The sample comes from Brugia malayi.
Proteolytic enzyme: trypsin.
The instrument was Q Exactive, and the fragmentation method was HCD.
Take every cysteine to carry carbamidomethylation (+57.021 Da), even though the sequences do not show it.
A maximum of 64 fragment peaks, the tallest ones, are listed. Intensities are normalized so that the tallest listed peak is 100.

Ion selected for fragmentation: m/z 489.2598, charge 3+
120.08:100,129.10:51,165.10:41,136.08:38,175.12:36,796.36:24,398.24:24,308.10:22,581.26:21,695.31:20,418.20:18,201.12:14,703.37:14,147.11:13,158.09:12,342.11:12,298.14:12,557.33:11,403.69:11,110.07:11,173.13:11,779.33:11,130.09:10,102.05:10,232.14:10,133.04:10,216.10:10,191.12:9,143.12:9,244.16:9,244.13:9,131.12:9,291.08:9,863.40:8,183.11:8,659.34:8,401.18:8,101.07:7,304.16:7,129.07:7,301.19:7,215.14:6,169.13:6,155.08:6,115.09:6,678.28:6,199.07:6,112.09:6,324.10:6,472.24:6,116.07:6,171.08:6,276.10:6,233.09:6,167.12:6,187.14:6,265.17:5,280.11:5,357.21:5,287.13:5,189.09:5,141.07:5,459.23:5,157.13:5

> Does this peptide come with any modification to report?
The answer is no.

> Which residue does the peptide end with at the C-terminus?
Arginine, i.e. R.

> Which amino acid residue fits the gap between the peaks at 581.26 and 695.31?
The residue mass of asparagine (N) is 114.04, which matches the gap of 114.05.

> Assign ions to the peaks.
102.05 imm(E)
112.09 imm(R-NH3)
136.08 imm(Y)
158.09 y1-NH3
175.12 y1
287.13 y2-NH3
304.16 y2
357.21 b3
401.18 y3-NH3
418.20 y3
557.33 b5
581.26 y4
678.28 y5-NH3
695.31 y5
779.33 y6-NH3
796.36 y6

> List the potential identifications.
LKDTVITNYNER
Confidence: almost certain, 98%
Close rivals: none close

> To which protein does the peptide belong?
60S ribosomal protein L7a (bma-rpl-7a.3, A0A1P6CFB8), residues 218 to 229 (other genes whose proteins hold it: 1).